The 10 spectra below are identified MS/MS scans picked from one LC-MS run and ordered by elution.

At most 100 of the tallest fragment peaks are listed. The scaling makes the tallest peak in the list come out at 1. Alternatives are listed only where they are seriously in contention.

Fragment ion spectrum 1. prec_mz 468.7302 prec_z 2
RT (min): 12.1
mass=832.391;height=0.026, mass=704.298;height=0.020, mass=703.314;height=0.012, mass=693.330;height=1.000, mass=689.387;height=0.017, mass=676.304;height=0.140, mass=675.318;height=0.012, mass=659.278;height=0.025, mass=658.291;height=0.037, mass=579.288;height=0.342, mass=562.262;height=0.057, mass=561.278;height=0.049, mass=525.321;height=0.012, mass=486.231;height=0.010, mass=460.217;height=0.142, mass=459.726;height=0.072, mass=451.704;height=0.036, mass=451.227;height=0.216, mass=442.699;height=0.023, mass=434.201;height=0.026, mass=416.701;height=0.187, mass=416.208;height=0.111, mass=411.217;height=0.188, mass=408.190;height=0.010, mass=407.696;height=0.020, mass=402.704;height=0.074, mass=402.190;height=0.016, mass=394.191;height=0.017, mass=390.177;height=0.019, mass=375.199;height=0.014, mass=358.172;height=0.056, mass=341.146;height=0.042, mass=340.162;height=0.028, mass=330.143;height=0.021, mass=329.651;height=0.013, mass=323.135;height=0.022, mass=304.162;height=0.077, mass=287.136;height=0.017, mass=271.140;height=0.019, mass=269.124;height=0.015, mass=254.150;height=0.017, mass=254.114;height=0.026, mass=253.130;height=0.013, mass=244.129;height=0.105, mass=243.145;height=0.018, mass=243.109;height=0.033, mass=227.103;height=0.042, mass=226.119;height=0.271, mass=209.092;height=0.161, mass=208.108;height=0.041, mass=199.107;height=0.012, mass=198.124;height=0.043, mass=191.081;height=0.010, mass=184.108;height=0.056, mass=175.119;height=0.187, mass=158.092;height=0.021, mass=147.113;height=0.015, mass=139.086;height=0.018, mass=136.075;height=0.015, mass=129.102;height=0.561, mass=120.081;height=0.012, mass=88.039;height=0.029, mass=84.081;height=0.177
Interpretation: DKNQFER
ID confidence: 99%
Could also be: none in contention
Measured neutral mass: 935.446 Da
Marked peaks: imm. K-NH3 (84.081); a1 (88.039); imm. F (120.081); y1-NH3 (158.092); y1 (175.119); b2-H2O (226.119); b2-NH3 (227.103); internal NQ (243.109); internal KN (243.145); b2 (244.129); y2-NH3 (287.136); y2 (304.162); b3-H2O (340.162); b3-NH3 (341.146); b3 (358.172); internal NQF (390.177); y6-NH3^2+ (402.704); y6^2+ (411.217); y3-NH3 (434.201); y3 (451.227); p-H2O^2+ (459.726); p-NH3^2+ (460.217); b4 (486.231); y4-H2O (561.278); y4-NH3 (562.262); y4 (579.288); y5-H2O (675.318); y5-NH3 (676.304); y5 (693.330)

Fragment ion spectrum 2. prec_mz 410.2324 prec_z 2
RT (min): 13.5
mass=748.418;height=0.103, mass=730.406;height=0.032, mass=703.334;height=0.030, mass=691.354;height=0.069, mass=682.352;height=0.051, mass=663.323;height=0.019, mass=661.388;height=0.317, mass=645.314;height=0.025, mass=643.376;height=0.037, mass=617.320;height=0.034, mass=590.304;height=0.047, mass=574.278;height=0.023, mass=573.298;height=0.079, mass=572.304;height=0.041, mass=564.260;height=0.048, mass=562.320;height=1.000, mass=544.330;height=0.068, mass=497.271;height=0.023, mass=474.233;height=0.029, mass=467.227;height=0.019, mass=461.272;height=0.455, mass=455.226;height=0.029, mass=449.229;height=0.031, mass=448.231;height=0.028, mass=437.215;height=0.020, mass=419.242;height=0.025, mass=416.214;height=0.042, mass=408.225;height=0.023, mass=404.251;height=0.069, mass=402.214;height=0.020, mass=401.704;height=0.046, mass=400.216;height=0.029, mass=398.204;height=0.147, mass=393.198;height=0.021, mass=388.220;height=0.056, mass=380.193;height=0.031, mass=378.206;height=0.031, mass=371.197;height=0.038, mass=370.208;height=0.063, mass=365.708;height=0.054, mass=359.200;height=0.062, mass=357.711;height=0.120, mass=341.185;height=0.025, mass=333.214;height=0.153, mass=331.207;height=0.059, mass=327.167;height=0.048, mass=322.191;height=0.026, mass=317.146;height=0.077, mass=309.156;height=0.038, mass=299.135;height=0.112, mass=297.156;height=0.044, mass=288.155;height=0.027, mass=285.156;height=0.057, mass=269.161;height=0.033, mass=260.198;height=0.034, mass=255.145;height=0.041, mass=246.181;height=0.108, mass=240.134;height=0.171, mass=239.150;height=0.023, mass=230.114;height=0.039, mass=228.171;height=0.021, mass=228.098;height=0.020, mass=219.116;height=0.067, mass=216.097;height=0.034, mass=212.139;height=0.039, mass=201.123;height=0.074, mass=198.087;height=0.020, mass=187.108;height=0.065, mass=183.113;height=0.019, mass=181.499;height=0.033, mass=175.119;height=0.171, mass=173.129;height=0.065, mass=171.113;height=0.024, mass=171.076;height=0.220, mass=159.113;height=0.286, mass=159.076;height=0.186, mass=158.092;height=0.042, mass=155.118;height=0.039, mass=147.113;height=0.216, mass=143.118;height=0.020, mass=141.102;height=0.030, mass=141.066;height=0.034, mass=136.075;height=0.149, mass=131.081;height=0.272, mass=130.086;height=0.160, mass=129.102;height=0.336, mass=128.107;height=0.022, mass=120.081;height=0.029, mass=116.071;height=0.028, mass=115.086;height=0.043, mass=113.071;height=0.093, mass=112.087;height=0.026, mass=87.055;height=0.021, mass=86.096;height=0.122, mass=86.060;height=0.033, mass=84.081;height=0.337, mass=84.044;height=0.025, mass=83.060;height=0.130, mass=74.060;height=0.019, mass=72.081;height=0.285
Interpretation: ASVTGASVK
ID confidence: 99%
Could also be: none in contention
Measured neutral mass: 818.450 Da
Marked peaks: imm. V (72.081); imm. T (74.060); imm. K-NH3 (84.081); y1-H2O (129.102); y1-NH3 (130.086); a2 (131.081); b2-H2O (141.066); y1 (147.113); b2 (159.076); internal SV-CO (159.113); internal VT-CO (173.129); internal VT-H2O (183.113); internal SV (187.108); internal GAS-H2O (198.087); internal VT (201.123); internal GAS (216.097); y2-H2O (228.171); internal TGA (230.114); b3-H2O (240.134); y2 (246.181); internal SVT (288.155); internal TGAS (317.146); y7-H2O^2+ (322.191); y3 (333.214); b4-H2O (341.185); y8-H2O^2+ (365.708); a5 (388.220); b5-H2O (398.204); y4 (404.251); b5 (416.214); y5 (461.272); y6 (562.320); b7 (574.278); y7-H2O (643.376); y7 (661.388); y8-H2O (730.406); y8 (748.418)

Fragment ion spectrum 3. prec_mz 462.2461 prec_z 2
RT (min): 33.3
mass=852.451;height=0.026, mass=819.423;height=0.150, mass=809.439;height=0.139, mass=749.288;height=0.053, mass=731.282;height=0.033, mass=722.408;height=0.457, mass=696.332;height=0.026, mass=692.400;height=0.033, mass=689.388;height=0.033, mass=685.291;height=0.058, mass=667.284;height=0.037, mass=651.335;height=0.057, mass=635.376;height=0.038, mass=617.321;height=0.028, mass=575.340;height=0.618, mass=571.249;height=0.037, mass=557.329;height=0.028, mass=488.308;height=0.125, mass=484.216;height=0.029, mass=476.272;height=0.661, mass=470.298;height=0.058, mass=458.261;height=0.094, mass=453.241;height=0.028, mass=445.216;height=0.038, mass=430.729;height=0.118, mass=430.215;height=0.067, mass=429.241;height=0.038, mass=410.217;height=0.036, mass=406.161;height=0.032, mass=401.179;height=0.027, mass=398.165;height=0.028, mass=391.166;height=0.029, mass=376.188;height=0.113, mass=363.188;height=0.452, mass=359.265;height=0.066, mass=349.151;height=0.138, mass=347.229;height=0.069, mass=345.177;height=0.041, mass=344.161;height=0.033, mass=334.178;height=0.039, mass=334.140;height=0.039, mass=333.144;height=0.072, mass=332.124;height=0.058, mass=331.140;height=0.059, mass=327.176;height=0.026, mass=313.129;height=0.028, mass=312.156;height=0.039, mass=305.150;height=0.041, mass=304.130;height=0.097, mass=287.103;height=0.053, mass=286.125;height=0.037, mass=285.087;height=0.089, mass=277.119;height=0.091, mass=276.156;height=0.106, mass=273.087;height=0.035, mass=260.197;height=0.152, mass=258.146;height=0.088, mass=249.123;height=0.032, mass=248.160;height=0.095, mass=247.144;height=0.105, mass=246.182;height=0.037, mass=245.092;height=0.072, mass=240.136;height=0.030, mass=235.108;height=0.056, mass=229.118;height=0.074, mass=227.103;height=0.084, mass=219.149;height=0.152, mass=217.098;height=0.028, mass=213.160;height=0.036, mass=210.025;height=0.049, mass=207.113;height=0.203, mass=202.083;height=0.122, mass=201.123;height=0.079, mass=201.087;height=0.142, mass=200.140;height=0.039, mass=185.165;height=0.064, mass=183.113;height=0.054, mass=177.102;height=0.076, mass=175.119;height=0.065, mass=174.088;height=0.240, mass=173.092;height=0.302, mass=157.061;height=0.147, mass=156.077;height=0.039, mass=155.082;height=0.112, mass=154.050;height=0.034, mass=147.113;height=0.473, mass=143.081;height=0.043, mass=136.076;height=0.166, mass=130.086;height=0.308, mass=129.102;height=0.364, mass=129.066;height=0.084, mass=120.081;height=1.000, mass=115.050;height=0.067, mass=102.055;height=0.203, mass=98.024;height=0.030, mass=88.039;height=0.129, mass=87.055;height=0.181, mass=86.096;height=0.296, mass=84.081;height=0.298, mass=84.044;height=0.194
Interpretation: NSFVLSEK
ID confidence: 99%
Could also be: none in contention
Measured neutral mass: 922.478 Da
Marked peaks: imm. E-H2O (84.044); imm. K-NH3 (84.081); imm. L/I (86.096); a1 (87.055); imm. E (102.055); imm. F (120.081); y1-H2O (129.102); y1-NH3 (130.086); y1 (147.113); a2 (174.088); internal LS-H2O (183.113); internal VL-CO (185.165); internal LS (201.123); b2 (202.083); internal SF-CO (207.113); internal VL (213.160); internal SF-H2O (217.098); internal FV-CO (219.149); internal SF (235.108); internal FV (247.144); y2-H2O (258.146); y2 (276.156); b3-H2O (331.140); b3-NH3 (332.124); internal SFV (334.178); y3-H2O (345.177); b3 (349.151); y3 (363.188); p-H2O^2+ (453.241); y4-H2O (458.261); y4 (476.272); y5-H2O (557.329); y5 (575.340); y6 (722.408); y7 (809.439)
Apparently also in the isolation window: SM[+15.9949]REDGGFEVIK, charge 3, m/z 461.89; its peaks: y2 (260.197); y3 (359.265); y4 (488.308); y5 (635.376); y6 (692.400); b7 (749.288)

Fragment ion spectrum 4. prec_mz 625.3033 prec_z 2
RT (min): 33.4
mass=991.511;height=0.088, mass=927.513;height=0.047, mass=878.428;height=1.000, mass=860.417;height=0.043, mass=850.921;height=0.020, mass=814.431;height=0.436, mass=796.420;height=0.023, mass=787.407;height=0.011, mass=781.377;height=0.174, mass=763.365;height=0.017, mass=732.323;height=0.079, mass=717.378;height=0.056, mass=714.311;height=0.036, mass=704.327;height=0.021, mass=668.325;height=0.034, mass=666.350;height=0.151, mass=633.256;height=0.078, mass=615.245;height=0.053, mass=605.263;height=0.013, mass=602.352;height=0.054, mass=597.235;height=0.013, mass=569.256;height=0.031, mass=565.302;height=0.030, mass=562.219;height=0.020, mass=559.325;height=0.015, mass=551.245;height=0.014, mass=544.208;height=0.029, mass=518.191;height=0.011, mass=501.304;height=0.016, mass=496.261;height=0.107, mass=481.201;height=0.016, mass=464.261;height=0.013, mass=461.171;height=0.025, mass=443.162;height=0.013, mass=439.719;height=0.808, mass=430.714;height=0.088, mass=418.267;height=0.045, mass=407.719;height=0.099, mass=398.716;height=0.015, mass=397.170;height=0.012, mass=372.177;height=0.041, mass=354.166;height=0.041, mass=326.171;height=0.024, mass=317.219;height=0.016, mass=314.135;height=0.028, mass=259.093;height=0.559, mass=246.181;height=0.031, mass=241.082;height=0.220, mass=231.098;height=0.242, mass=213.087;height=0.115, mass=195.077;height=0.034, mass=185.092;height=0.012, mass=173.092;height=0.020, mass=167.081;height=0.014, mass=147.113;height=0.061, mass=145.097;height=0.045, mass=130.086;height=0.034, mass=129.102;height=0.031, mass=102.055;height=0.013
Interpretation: EELPDTM[+15.9949]TAVK
ID confidence: 99%
Could also be: none in contention
Measured neutral mass: 1248.592 Da
Marked peaks: a1 (102.055); y1-H2O (129.102); y1-NH3 (130.086); internal TA-CO (145.097); y1 (147.113); internal TA (173.092); internal PD-CO (185.092); internal PD (213.087); a2 (231.098); b2-H2O (241.082); y2 (246.181); b2 (259.093); internal PDT (314.135); y3 (317.219); internal LPD (326.171); b3-H2O (354.166); b3 (372.177); y8-CH4SO^2+ (407.719); y4 (418.267); y8-H2O^2+ (430.714); y8^2+ (439.719); internal PDTM[+15.9949] (461.171); y9-CH4SO^2+ (464.261); y9^2+ (496.261); y5-CH4SO (501.304); internal PDTM[+15.9949]T (562.219); y5 (565.302); y6-CH4SO (602.352); internal PDTM[+15.9949]TA (633.256); y6 (666.350); y7-CH4SO (717.378); y7-H2O (763.365); y7 (781.377); y8-CH4SO (814.431); y8-H2O (860.417); y8 (878.428); y9-CH4SO (927.513); y9 (991.511)

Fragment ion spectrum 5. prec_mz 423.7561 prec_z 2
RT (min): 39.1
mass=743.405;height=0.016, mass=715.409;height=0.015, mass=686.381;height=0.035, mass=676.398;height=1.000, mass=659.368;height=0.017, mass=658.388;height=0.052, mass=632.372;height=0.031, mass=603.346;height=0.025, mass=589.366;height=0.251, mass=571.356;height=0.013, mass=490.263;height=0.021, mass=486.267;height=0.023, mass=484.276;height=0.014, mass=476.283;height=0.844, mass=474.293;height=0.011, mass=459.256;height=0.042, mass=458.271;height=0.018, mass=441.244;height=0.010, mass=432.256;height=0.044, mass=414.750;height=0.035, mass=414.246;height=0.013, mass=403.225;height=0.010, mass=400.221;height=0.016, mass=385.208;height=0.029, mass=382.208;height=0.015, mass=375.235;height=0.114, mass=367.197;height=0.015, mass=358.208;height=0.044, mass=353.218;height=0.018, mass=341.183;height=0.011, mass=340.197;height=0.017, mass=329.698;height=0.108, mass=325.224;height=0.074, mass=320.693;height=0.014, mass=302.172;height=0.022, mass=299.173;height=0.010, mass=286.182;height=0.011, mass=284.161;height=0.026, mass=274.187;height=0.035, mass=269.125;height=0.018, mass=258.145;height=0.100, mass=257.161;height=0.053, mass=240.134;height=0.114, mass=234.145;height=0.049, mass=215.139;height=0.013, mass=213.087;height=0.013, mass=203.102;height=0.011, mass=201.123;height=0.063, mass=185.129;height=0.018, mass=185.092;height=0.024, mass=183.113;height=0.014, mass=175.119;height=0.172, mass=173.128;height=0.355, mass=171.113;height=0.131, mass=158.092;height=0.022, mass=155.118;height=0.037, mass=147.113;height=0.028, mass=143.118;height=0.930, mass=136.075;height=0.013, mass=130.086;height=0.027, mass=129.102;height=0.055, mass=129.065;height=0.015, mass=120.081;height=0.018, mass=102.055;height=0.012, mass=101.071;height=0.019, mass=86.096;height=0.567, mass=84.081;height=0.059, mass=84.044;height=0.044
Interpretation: GLSITTVR
ID confidence: 99%
Could also be: none in contention
Measured neutral mass: 845.498 Da
Marked peaks: imm. L/I (86.096); a2 (143.118); y1-NH3 (158.092); b2 (171.113); internal LS-CO (173.128); y1 (175.119); internal LS-H2O (183.113); internal TT-H2O (185.092); internal LS (201.123); internal TT (203.102); internal IT (215.139); b3-H2O (240.134); y2-NH3 (257.161); b3 (258.145); y2 (274.187); internal SIT-H2O (284.161); y5-H2O^2+ (286.182); internal SIT (302.172); y6-H2O^2+ (329.698); b4-H2O (353.218); y3-NH3 (358.208); y3 (375.235); p-H2O^2+ (414.750); y4-H2O (458.271); y4-NH3 (459.256); y4 (476.283); y5-H2O (571.356); y5 (589.366); y6-H2O (658.388); y6-NH3 (659.368); y6 (676.398)

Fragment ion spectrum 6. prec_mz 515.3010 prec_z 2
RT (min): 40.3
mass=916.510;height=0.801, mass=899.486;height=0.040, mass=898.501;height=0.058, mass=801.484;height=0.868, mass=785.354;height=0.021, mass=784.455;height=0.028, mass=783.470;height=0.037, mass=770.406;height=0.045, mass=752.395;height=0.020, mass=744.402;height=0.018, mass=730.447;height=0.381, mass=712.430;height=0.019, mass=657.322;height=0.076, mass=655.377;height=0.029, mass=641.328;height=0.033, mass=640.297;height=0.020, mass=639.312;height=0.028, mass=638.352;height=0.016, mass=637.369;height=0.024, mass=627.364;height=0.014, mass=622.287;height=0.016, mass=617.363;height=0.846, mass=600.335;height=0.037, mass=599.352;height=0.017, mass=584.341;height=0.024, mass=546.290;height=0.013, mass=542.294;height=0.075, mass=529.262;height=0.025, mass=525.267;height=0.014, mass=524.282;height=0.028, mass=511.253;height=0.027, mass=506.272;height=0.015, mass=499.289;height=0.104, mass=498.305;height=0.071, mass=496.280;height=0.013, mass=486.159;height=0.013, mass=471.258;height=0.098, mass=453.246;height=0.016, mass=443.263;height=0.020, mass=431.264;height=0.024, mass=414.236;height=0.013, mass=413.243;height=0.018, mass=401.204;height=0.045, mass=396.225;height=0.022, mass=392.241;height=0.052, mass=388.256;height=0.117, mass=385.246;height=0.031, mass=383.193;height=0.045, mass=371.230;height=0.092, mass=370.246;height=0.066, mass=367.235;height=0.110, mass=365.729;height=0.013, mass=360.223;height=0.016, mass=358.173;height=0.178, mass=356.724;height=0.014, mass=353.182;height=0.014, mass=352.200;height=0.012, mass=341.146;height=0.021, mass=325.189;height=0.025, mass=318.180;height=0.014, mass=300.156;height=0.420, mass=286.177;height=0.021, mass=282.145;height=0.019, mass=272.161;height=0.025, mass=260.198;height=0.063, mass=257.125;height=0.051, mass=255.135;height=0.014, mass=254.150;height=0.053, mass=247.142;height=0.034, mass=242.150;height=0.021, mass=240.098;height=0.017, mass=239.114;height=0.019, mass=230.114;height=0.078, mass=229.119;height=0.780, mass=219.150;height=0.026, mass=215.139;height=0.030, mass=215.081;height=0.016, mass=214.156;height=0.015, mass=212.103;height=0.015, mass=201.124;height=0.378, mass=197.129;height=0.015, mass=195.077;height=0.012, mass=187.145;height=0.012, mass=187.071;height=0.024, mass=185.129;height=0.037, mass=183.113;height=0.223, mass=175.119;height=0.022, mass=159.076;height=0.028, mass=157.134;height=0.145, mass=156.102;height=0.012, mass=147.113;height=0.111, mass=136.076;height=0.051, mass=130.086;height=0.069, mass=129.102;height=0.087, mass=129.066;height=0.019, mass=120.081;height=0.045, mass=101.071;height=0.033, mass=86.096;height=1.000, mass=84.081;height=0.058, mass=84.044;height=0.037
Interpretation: IDALTQQIK
ID confidence: 99%
Could also be: none in contention
Measured neutral mass: 1028.587 Da
Marked peaks: imm. Q-NH3 (84.044); imm. K-NH3 (84.081); imm. L/I (86.096); imm. Q (101.071); y1-H2O (129.102); y1-NH3 (130.086); y1 (147.113); internal AL-CO (157.134); internal DA-CO (159.076); internal AL (185.129); internal DA (187.071); internal LT-CO (187.145); internal LT-H2O (197.129); a2 (201.124); internal TQ-H2O (212.103); internal QI-CO (214.156); internal LT (215.139); b2 (229.119); internal TQ (230.114); internal QI (242.150); internal QQ (257.125); y2 (260.198); a3 (272.161); b3-H2O (282.145); internal ALT (286.177); b3 (300.156); y6-H2O^2+ (356.724); internal TQQ (358.173); y6^2+ (365.729); y3-H2O (370.246); y3-NH3 (371.230); a4 (385.246); y3 (388.256); y7-H2O^2+ (392.241); internal DALT (401.204); b4 (413.243); internal ALTQ (414.236); internal LTQQ (471.258); b5-H2O (496.280); y4-H2O (498.305); y4-NH3 (499.289); y5-H2O (599.352); y5-NH3 (600.335); y5 (617.363); y6-H2O (712.430); y6 (730.447); b7-H2O (752.395); b7 (770.406); y7-H2O (783.470); y7-NH3 (784.455); y7 (801.484); y8-H2O (898.501); y8-NH3 (899.486); y8 (916.510)

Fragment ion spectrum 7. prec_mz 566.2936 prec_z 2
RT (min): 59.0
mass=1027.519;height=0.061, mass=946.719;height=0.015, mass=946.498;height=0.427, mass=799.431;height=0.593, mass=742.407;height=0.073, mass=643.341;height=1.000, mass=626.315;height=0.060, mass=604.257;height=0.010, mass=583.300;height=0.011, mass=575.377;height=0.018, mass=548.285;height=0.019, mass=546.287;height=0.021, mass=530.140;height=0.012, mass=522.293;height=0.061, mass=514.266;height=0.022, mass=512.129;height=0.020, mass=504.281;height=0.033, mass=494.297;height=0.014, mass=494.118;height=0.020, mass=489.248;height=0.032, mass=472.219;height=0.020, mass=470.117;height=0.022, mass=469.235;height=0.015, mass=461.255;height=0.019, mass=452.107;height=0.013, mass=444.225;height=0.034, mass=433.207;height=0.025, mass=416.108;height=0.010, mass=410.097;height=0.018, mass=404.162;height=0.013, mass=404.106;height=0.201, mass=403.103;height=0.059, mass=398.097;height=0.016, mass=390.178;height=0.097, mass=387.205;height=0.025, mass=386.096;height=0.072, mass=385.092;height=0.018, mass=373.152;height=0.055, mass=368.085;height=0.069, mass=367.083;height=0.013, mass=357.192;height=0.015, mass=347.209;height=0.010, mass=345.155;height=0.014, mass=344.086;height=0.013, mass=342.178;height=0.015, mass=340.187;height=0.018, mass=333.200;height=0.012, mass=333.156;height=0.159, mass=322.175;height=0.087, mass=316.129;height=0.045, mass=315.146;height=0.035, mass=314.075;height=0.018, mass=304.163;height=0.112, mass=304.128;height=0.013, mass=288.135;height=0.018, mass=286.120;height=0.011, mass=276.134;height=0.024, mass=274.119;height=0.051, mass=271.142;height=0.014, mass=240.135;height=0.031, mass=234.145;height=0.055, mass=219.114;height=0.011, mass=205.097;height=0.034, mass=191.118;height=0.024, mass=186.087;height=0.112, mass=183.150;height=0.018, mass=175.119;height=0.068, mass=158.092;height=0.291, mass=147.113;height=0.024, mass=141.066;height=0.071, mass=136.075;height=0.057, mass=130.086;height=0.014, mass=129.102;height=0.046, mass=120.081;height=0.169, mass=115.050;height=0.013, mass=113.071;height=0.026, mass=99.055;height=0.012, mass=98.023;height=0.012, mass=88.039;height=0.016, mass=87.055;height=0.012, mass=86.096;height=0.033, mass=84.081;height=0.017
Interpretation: NAFGVPLEER
ID confidence: 99%
Could also be: none in contention
Measured neutral mass: 1130.573 Da
Marked peaks: imm. L/I (86.096); a1 (87.055); imm. F (120.081); a2 (158.092); y1 (175.119); b2 (186.087); internal AF-CO (191.118); internal FG (205.097); internal AF (219.114); internal AFG (276.134); y2 (304.163); b3-H2O (315.146); b3-NH3 (316.129); y5^2+ (322.175); b3 (333.156); internal PLE (340.187); b4-NH3 (373.152); b4 (390.178); y3 (433.207); b5-NH3 (472.219); b5 (489.248); y4 (546.287); y5-NH3 (626.315); y5 (643.341); y6 (742.407); y7 (799.431); y8 (946.498)

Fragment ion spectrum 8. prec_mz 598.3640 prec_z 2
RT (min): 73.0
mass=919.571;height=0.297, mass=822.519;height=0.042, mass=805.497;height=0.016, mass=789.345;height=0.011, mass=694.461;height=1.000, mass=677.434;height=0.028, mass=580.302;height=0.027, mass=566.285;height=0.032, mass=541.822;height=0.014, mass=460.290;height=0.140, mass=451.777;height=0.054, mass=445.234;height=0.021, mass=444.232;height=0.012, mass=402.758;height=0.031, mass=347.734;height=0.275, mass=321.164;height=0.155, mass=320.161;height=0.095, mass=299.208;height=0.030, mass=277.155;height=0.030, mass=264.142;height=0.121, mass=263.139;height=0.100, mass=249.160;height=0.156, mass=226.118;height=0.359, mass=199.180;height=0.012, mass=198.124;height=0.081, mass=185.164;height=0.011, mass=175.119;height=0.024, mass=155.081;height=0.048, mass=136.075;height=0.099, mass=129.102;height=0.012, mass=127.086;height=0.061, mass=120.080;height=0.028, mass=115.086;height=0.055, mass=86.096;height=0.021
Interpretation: LYPQPPVLIR
ID confidence: 99%
Could also be: none in contention
Measured neutral mass: 1194.713 Da
Marked peaks: imm. L/I (86.096); imm. Y (136.075); y1 (175.119); internal PQ-CO (198.124); internal PQ (226.118); a2 (249.160); b2 (277.155); y5^2+ (299.208); y6^2+ (347.734); y8-NH3^2+ (451.777); y8^2+ (460.290); y9^2+ (541.822); y6-NH3 (677.434); y6 (694.461); y7-NH3 (805.497); y7 (822.519); y8 (919.571)

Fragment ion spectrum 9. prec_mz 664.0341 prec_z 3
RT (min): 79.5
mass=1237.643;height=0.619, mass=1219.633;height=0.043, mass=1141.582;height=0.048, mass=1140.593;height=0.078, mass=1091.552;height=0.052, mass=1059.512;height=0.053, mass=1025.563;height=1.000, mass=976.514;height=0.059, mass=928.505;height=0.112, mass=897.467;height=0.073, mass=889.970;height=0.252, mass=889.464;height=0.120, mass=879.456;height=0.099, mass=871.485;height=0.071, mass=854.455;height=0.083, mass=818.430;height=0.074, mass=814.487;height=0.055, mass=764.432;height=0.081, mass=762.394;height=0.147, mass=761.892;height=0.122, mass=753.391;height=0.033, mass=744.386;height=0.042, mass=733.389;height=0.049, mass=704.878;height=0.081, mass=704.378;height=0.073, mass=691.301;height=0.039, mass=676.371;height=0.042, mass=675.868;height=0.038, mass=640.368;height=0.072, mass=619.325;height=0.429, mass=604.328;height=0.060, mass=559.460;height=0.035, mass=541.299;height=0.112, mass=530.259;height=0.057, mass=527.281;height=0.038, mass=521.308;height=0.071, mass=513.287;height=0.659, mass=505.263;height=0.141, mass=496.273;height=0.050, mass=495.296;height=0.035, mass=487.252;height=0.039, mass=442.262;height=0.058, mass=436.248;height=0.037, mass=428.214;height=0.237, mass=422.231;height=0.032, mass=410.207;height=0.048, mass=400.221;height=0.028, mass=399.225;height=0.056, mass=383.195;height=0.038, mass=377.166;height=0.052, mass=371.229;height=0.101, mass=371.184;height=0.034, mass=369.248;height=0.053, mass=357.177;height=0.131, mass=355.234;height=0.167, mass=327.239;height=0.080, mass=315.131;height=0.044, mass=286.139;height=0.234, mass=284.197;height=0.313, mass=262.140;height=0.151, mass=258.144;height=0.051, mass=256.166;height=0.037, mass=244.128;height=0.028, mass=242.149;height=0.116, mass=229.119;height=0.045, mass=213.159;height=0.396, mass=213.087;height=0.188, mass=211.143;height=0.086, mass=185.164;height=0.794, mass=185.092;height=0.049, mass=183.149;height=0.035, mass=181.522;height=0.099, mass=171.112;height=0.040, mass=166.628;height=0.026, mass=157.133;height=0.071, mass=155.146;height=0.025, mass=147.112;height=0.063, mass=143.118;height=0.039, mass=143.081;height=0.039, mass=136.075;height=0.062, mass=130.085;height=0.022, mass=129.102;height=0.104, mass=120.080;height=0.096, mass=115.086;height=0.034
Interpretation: LVAAIDGLPDPGGPLVKDDK
ID confidence: 99%
Could also be: none in contention
Measured neutral mass: 1989.080 Da
Marked peaks: internal AA-CO (115.086); y1-H2O (129.102); y1-NH3 (130.085); internal AA (143.081); internal VA-CO (143.118); y1 (147.112); internal VA (171.112); internal LP-CO (183.149); internal PD-CO (185.092); a2 (185.164); internal LP (211.143); internal PD (213.087); b2 (213.159); internal ID (229.119); internal VAA (242.149); y2-H2O (244.128); internal AAI (256.166); y2 (262.140); b3 (284.197); internal IDG (286.139); a4 (327.239); b4 (355.234); internal AIDG (357.177); y3 (377.166); internal DGLP (383.195); y7-NH3^2+ (399.225); y8^2+ (436.248); y4-H2O (487.252); y4 (505.263); y10^2+ (513.287); internal PGGPLV (521.308); y5 (604.328); y12^2+ (619.325); b7 (640.368); y13^2+ (675.868); y13^2+ M+1 (676.371); y14^2+ (704.378); y14^2+ M+1 (704.878); y15^2+ (761.892); y15^2+ M+1 (762.394); y16^2+ (818.430); y8-NH3 (854.455); y8 (871.485); y18^2+ (889.464); y18^2+ M+1 (889.970); y9 (928.505); y10 (1025.563); y11 (1140.593); y12-H2O (1219.633); y12 (1237.643)

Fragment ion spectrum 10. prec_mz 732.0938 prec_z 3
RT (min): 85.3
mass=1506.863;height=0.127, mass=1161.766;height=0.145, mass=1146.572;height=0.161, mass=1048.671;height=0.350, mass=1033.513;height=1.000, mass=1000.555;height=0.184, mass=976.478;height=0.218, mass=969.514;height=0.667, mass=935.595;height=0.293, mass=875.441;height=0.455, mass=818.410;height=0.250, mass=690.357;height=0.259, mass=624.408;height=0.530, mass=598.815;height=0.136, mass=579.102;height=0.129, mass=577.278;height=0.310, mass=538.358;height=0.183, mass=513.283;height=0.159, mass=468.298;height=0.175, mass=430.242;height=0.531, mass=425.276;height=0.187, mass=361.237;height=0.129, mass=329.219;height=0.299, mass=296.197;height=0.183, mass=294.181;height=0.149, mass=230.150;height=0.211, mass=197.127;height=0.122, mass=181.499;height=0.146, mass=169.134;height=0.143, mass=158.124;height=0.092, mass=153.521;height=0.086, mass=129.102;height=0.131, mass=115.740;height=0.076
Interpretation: TKVPVVPITLIGTGQIM[+15.9949]PTGR
ID confidence: 99%
Could also be: none in contention
Measured neutral mass: 2193.260 Da
Marked peaks: internal VP-CO (169.134); internal VP (197.127); b2 (230.150); internal VPV (296.197); b3 (329.219); b7^2+ (361.237); internal PITL (425.276); y4 (430.242); b9^2+ (468.298); internal PITLI (538.358); y5 (577.278); b6 (624.408); y6 (690.357); y7 (818.410); y8 (875.441); b9 (935.595); y10-CH4SO (969.514); y9 (976.478); y10 (1033.513); b10 (1048.671); y11 (1146.572); b11 (1161.766); y15-CH4SO (1506.863)

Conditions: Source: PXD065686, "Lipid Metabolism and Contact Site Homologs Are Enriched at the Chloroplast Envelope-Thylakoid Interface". Sample source (organism): Lathyrus oleraceus. Experimental condition: material: chloroplast membrane fraction; extract: sucrose gradient membrane fraction, in-gel tryptic digest. The proteins had been digested by trypsin. Spectrometer: Orbitrap Eclipse.